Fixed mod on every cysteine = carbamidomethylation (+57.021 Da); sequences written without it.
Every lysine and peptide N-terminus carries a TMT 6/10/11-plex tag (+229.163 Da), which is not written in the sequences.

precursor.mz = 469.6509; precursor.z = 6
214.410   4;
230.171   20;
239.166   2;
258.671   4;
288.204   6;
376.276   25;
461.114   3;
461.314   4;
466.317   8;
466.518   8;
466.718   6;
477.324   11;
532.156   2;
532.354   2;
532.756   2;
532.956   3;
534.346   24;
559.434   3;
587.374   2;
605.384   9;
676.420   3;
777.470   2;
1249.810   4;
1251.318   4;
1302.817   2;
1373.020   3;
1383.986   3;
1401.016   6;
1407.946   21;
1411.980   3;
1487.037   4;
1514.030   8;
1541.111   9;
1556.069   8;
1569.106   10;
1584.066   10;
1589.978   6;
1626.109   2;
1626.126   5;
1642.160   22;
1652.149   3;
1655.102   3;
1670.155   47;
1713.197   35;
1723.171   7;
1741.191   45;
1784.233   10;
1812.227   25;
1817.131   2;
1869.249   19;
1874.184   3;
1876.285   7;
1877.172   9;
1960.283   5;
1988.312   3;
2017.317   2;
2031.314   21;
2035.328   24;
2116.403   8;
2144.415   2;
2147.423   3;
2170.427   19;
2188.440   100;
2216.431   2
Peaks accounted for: 376.28 is y(1) +K; 559.43 is a(1); 230.17 is whole tag
First choice: KAGGTKPKKPVGAAK
Assignment confidence: 60%
Lower-ranked matches: another sequence or form (40%)
Measured neutral mass: 2811.862 Da

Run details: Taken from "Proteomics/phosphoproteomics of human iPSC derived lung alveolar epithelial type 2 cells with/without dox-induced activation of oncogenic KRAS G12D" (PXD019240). Derived from Homo sapiens. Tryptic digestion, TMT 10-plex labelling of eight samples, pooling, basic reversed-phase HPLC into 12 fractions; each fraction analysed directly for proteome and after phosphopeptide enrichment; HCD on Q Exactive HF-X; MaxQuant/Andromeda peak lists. Protease: trypsin. MS used: Q Exactive HF-X. Fragment peaks have been charge-reduced to 1+ wherever their charge could be determined.